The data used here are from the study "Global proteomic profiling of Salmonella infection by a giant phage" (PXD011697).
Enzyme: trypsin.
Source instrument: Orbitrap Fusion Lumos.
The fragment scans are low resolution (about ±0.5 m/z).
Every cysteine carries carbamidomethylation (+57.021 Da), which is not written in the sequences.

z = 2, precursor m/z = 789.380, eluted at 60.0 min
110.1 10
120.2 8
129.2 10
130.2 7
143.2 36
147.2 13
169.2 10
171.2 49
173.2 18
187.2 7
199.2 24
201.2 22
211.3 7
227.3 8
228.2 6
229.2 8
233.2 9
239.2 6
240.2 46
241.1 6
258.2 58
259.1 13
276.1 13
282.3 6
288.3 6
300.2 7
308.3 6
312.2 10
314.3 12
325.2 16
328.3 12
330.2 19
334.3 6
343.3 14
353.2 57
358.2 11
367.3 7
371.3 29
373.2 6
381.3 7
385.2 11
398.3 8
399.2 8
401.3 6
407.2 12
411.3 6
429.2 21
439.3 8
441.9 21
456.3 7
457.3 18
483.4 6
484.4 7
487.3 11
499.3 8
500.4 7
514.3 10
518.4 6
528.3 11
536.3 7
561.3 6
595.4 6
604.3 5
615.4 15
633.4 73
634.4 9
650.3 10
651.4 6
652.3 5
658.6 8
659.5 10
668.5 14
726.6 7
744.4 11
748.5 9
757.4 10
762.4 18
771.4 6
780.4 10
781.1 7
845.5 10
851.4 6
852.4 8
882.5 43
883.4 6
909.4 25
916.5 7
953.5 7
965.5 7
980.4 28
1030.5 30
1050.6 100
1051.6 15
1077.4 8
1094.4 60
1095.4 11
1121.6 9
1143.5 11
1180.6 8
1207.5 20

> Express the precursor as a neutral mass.
1576.745 Da, where the mass equals 2 times (m/z − 1.00728).

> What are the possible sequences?
AVSLINAM[+15.9949]EPEMEK, probability 98%

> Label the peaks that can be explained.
[(633.4, "y5"), (1094.4, "y9"), (258.2, "b3"), (353.2, "b4-H2O"), (171.2, "b2"), (240.2, "b3-H2O"), (143.2, "a2"), (371.3, "b4"), (980.4, "y8"), (909.4, "y7"), (1207.5, "y10"), (762.4, "y6"), (615.4, "y5-H2O"), (343.3, "a4"), (276.1, "y2"), (147.2, "y1"), (407.2, "y3"), (1095.4, "y9 iso1"), (744.4, "y6-H2O"), (780.4, "p-H2O++"), (129.2, "y1-H2O"), (634.4, "y5 iso1"), (1077.4, "y9-NH3"), (484.4, "b5"), (536.3, "y4"), (456.3, "a5"), (604.3, "y10++")]